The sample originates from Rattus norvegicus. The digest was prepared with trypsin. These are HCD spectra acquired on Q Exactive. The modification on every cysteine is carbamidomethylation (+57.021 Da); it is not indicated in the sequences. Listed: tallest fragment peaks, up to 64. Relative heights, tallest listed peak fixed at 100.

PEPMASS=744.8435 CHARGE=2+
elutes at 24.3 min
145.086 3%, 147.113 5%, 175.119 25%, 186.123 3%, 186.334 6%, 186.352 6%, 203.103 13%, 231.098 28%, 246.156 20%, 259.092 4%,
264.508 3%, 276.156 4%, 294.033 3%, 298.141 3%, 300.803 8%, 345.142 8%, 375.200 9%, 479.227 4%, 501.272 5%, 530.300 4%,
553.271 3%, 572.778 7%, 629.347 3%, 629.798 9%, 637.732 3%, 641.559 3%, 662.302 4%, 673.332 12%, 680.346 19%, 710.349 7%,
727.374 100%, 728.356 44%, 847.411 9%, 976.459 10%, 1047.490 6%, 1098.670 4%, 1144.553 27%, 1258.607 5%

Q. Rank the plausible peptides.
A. TENPAEGKEQEEK (99%)

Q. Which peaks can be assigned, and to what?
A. y1 +K at 147.113, y2 +E at 276.156, y5 +EQE at 662.302, y7 +GK at 847.411, y8 +E at 976.459, y9 +A at 1047.490, y10 +P at 1144.553, y10^2 at 572.778, y11 +N at 1258.607, y11^2 at 629.798, b2 +TE at 231.098, b3 +N at 345.142, a2 at 203.103, PAE internal at 298.141

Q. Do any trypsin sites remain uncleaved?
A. Cleavage was missed after K8, for a total of 1.